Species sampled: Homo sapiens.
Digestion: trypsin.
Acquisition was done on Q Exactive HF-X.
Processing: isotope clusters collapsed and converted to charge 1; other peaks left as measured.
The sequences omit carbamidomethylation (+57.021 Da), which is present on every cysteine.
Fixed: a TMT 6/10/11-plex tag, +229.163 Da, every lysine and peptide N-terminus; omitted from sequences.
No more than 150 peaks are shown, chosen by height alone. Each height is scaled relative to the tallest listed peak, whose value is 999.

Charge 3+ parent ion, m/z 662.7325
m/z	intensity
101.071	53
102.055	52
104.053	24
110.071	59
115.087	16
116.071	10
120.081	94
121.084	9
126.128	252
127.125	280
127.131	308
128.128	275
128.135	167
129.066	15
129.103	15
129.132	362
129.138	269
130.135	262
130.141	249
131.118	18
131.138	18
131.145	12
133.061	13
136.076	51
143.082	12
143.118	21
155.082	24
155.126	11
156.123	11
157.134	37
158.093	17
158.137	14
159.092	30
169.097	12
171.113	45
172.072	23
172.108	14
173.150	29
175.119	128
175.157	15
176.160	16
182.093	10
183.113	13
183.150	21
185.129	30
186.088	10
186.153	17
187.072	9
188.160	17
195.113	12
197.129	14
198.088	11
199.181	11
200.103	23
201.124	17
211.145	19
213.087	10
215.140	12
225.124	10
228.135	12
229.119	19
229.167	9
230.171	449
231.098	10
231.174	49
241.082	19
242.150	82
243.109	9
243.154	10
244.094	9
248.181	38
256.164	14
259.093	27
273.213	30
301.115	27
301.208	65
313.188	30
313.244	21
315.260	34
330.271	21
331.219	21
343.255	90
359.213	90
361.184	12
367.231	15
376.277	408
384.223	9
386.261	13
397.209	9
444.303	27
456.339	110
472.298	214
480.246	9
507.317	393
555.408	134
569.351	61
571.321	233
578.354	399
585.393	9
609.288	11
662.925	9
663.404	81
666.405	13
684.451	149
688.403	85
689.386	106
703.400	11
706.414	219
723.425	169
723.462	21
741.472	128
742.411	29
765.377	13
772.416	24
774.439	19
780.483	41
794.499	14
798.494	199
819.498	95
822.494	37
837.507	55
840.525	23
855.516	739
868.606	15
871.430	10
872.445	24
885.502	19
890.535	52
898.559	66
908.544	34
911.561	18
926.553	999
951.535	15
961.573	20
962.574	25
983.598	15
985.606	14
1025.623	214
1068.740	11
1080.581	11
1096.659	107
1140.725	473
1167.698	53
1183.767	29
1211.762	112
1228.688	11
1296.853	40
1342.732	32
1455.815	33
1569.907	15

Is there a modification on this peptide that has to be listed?
No modification to report.

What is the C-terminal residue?
Lysine (K).

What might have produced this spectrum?
IIVEGGGAVAALQAMK
Estimated probability: 99%

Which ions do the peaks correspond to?
101.071 -> immonium Q; 102.055 -> immonium E; 104.053 -> immonium M; 115.087 -> int. AA-CO; 126.128 -> tag reporter; 127.125 -> tag reporter; 127.131 -> tag reporter; 128.128 -> tag reporter; 128.135 -> tag reporter; 129.066 -> int. GA; 129.132 -> tag reporter; 129.138 -> tag reporter; 130.135 -> tag reporter; 130.141 -> tag reporter; 131.138 -> tag reporter; 131.145 -> tag reporter; 143.082 -> int. AA; 143.118 -> int. AV-CO; 157.134 -> int. AL-CO; 171.113 -> int. AV; 172.072 -> int. GGG; 172.108 -> int. QA-CO; 185.129 -> int. AL; 186.088 -> int. GGA; 187.072 -> int. EG; 200.103 -> int. QA; 201.124 -> int. VE-CO; 228.135 -> int. GAV; 229.119 -> int. VE; 230.171 -> intact tag; 231.174 -> intact tag isotope; 242.150 -> int. LQ; 243.109 -> int. GGGA; 243.154 -> int. LQ isotope; 244.094 -> int. EGG; 256.164 -> int. AAL; 301.115 -> int. EGGG; 313.188 -> int. ALQ; 315.260 -> a1; 343.255 -> b1; 376.277 -> y1; 384.223 -> int. AALQ; 456.339 -> b2; 507.317 -> y2; 555.408 -> b3; 578.354 -> y3; 684.451 -> b4; 688.403 -> y4-H2O; 689.386 -> y4-NH3; 706.414 -> y4; 723.462 -> b5-H2O; 741.472 -> b5; 780.483 -> b6-H2O; 798.494 -> b6; 819.498 -> y5; 837.507 -> b7-H2O; 855.516 -> b7; 890.535 -> y6; 898.559 -> a8; 908.544 -> b8-H2O; 926.553 -> b8; 961.573 -> y7; 1025.623 -> b9; 1096.659 -> b10; 1167.698 -> b11; 1228.688 -> y11-NH3

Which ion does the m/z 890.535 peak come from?
m/z 890.535: y6, the last 6 residues (ALQAMK), charge 1+.

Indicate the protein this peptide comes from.
Armadillo repeat-containing protein 6 (ARMC6, Q6NXE6), residues 407 to 422.

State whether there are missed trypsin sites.
No.